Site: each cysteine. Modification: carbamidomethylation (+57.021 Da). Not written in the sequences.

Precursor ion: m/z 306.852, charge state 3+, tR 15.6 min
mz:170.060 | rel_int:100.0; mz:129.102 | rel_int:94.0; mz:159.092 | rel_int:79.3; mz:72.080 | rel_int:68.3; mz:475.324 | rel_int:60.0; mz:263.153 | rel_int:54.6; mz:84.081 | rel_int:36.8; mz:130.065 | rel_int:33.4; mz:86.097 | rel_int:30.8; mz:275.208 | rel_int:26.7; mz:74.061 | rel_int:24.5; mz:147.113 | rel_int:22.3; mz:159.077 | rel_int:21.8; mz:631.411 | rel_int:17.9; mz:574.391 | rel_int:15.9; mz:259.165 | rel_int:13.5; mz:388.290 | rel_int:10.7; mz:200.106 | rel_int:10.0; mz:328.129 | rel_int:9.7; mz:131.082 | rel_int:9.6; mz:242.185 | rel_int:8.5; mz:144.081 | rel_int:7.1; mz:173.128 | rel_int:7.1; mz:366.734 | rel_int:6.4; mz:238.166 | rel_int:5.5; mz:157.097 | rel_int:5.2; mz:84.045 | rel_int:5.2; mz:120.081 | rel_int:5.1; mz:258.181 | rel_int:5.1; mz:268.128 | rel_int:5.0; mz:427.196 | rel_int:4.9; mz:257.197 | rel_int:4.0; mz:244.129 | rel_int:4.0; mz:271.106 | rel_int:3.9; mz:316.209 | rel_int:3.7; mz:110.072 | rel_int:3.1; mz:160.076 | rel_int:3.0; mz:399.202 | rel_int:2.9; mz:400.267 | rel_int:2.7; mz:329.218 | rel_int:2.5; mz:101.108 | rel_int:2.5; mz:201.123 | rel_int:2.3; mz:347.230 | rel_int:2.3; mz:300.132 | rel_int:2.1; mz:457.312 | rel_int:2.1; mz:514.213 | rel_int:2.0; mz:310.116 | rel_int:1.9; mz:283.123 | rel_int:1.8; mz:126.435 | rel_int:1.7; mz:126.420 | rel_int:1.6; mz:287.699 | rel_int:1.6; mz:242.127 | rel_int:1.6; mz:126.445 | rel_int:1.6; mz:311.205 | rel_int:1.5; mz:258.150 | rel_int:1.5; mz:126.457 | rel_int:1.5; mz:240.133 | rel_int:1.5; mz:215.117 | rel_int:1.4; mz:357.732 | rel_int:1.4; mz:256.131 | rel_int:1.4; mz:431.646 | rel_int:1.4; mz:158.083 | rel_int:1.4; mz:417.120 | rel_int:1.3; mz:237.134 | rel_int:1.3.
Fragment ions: 147.113 [y1 +K], 74.061 [y1++], 275.208 [y2 +K], 388.290 [y3 +L], 475.324 [y4 +S], 238.166 [y4++], 574.391 [y5 +V], 287.699 [y5++], 631.411 [y6 +G], 316.209 [y6++], 366.734 [y7++ +T], 129.102 [y1-H2O], 257.197 [y2-H2O], 258.181 [y2-NH3], 457.312 [y4-H2O], 357.732 [y7-H2O++], 131.082 [internal TG-CO], 157.097 [internal GV], 159.077 [internal TG], 173.128 [internal SL-CO], 201.123 [internal SL], 242.185 [internal LK], 244.129 [internal GVS], 311.205 [internal SLK-H2O], 329.218 [internal SLK], 72.080 [imm. V], 84.081 [imm. K-NH3], 86.097 [imm. L/I], 101.108 [imm. K], 159.092 [imm. W]
Match: WTGVSLKK 99%
PTMs: none; Elemental formula: C43H71N11O11; Backbone bonds with an ion: 7 of 7; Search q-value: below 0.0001; From protein: Sulfite oxidase (SMACR_01132, A0A8S8ZS52); Measured neutral mass: 917.534 Da; Order not shown by the fragments: none

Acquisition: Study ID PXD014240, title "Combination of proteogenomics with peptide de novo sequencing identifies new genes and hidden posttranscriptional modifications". The sample was sourced from Sordaria macrospora. The sample: strain: R19027 (wild type); genotype: wild type; genome: PRJNA391581; material: mycelium; time: 7 days; medium: BMM liquid medium; method: trypsin digestion, pH 8. Protease used: trypsin.